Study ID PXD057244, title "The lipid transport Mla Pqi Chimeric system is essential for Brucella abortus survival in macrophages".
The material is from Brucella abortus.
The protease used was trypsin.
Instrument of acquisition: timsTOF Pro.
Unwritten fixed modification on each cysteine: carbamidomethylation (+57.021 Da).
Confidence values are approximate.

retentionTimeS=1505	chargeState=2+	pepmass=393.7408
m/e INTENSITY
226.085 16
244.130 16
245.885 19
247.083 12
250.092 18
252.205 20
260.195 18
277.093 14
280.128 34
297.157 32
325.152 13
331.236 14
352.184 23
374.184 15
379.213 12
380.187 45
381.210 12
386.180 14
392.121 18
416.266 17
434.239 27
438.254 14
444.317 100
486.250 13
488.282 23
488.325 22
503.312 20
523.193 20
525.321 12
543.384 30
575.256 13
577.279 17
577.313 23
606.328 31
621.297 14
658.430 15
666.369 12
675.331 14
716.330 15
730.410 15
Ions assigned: 260.195 y2 | 331.236 y3 | 444.317 y4 | 543.384 y5 | 226.085 b2-18 | 325.152 b3-18
Interpretation: ENVLALK [fairly confident]
Modified residues: none; Precursor error: +3.0 ppm; Bonds covered: 4 of 6; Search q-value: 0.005; From protein: D-lactate dehydrogenase (cytochrome) (BruAb1_1405, Q57C99); Species: Brucella abortus